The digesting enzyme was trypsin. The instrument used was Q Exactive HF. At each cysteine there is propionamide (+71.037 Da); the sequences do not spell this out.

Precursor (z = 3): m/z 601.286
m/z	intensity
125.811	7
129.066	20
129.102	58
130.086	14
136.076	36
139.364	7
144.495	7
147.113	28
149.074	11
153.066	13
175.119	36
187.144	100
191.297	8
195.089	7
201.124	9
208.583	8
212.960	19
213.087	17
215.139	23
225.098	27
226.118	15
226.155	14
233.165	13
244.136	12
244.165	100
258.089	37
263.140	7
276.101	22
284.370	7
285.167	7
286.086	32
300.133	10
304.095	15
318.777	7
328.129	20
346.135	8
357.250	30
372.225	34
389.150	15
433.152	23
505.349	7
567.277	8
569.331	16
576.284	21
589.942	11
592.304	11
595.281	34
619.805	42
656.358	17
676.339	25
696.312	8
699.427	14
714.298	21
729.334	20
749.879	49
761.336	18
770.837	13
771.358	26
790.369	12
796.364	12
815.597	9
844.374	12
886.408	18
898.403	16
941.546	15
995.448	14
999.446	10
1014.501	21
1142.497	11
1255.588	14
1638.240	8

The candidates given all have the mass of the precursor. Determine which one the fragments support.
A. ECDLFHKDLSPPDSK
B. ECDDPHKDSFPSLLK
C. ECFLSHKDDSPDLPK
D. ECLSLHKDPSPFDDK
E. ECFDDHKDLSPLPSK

The answer is C. Matches (b and y ions) = 3 for A, 4 for B, 13 for C, 3 for D and 4 for E.

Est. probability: 99%
Matched peaks:
129.102 → y1-18
130.086 → y1-17
147.113 → y1
226.155 → y2-18
244.165 → y2
276.101 → a2
285.167 → y5^2
286.086 → b2-18
304.095 → b2
357.250 → y3
433.152 → b3-18
567.277 → y10-18^2
569.331 → y5
576.284 → y10^2
595.281 → precursor-18^3
619.805 → y11^2
656.358 → y6
676.339 → y12^2
714.298 → b12-18^2
749.879 → y13^2
770.837 → b13-18^2
886.408 → y8
1014.501 → y9